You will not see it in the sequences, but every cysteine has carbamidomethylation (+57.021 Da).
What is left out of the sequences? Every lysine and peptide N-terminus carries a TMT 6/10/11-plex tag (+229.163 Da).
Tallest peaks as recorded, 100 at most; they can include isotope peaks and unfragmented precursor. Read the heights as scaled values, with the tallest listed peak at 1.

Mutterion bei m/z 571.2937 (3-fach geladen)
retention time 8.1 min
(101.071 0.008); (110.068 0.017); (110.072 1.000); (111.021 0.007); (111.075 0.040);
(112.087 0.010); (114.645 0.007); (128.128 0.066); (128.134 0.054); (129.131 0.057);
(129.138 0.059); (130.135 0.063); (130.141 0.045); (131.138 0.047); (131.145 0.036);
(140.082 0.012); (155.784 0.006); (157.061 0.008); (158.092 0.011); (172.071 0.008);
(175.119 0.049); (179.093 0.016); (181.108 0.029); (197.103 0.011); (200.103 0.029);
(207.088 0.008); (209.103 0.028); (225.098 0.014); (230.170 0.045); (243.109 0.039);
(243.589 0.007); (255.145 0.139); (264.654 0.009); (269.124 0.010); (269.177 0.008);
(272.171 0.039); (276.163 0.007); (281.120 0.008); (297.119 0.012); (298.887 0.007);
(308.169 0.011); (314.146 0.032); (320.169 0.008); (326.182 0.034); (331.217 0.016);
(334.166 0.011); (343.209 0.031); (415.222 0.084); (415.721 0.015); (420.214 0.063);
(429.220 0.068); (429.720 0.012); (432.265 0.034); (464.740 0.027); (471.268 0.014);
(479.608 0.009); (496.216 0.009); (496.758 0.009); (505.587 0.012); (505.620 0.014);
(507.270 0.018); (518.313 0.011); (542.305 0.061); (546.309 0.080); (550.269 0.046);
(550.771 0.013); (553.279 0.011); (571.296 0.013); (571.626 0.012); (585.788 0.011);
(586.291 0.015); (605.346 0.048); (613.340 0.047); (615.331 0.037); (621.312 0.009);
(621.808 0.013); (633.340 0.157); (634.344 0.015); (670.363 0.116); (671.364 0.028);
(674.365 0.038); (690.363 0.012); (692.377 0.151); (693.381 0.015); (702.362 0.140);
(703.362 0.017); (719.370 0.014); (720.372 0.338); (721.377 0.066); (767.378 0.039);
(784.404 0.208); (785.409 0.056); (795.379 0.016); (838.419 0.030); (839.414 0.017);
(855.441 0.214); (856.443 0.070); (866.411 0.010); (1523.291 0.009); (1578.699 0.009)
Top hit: TTNSSHANGAAQAPR, 99%
Mods: only the fixed ones
Chemical formula: C66[13C]4H115N24[15N]O25
Bonds covered: 14 of 14
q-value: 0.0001
Source protein: E3 ubiquitin-protein ligase UBR5 (UBR5, O95071)
Precursor neutral mass: 1710.859 Da
Annotated peaks:
175.119: y1
272.171: y2
343.209: y3
471.268: y4
542.305: y5
613.340: y6
670.363: y7
784.404: y8
855.441: y9
496.758: y10^2
331.217: b1
432.265: b2
546.309: b3
633.340: b4
720.372: b5
429.220: b6^2
464.740: b7^2
550.269: b9^2
585.788: b10^2
621.312: b11^2
158.092: y1-17
255.145: y2-17
326.182: y3-17
767.378: y8-17
838.419: y9-17
615.331: b4-18
702.362: b5-18
420.214: b6-18^2
518.313: a3
605.346: a4
692.377: a5
571.296: precursor^3
172.071: internal-NG
181.108: internal-HA-28
197.103: internal-SH-28
200.103: internal-AQ
207.088: internal-SH-18
209.103: internal-HA
225.098: internal-SH
243.109: internal-ANG
314.146: internal-ANGA
101.071: imm Q
110.072: imm H
112.087: imm R-17
230.170: tag ion
128.128: tag reporter
128.134: tag reporter
129.131: tag reporter
129.138: tag reporter
130.135: tag reporter
130.141: tag reporter
131.138: tag reporter
131.145: tag reporter
111.075: imm H+i
429.720: b6^2+i
550.771: b9^2+i
571.626: precursor^3+i
586.291: b10^2+i
621.808: b11^2+i
634.344: b4+i
671.364: y7+i
693.381: a5+i
703.362: b5-18+i
721.377: b5+i
785.409: y8+i
839.414: y9-17+i
856.443: y9+i

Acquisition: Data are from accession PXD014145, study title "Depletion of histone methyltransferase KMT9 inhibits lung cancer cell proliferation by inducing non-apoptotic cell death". In terms of species, the sample is from Homo sapiens. The sample: strain: A549; material: cells; time: 3 days after transfection; medium: DMEM with 10% fetal calf serum; mixed conditions: siControl and siKMT9alpha knock-down, 4 replicates each. Digestion of the proteins employed trypsin. MS instrument: Q Exactive | fragmentation: HCD.